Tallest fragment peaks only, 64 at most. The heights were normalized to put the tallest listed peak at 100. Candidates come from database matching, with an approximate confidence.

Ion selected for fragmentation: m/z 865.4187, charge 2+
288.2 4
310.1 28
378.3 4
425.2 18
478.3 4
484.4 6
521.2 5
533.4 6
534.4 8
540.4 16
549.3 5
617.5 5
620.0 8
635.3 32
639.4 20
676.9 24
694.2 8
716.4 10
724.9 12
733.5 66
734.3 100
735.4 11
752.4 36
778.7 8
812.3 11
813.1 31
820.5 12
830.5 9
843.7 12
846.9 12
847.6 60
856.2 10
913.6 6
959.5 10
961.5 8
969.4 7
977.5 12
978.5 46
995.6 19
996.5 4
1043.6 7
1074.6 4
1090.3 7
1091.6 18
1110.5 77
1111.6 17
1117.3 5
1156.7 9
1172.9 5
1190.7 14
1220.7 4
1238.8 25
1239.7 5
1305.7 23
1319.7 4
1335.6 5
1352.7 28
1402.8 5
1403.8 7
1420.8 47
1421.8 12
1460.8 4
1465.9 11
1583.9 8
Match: TYINKDQDIVDDYK
Chance of being right: 99%
Calculated mass: 1728.8206 Da | Intensity explained: 58% | Cleavages seen: 11 of 13 | Organism: Staphylococcus aureus | Observed mass: 1728.823 Da | Order not fixed by the main ion series: T1-Y2, Q7-D8
Interpreted peaks: y9 (1110.5) | y12++ (733.5) | b12 (1420.8) | b8 (978.5) | y6 (752.4) | y2 (310.1) | y11 (1352.7) | y10 (1238.8) | y11++ (676.9) | b11 (1305.7) | y5 (639.4) | y8 (995.6) | y3 (425.2) | b9 (1091.6) | y9 isotope (1111.6) | y4 (540.4) | b10 (1190.7) | b12 isotope (1421.8) | y8-H2O (977.5) | y12 (1465.9) | b13 (1583.9) | y10++ (620.0) | b8-NH3 (961.5) | b12-NH3 (1403.8) | y11-NH3 (1335.6) | b12-H2O (1402.8) | y10 isotope (1239.7) | b9-NH3 (1074.6) | y8 isotope (996.5) | b3 (378.3) | y10-H2O (1220.7)

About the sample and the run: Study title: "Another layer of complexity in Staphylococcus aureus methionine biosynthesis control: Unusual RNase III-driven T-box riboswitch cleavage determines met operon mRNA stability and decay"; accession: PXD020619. Organism of origin: Staphylococcus aureus subsp. aureus str. Newman. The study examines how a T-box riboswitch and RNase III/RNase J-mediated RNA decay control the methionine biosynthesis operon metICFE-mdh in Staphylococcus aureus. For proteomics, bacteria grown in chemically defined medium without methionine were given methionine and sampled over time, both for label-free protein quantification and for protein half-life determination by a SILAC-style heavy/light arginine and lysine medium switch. The sample: strain: Newman; material: cells; medium: chemically defined medium without methionine; treatment: methionine addition after methionine deprivation; dose: 10 mM methionine. Digestion protease: trypsin. Low-resolution MS/MS; allow 0.5 m/z on fragment masses.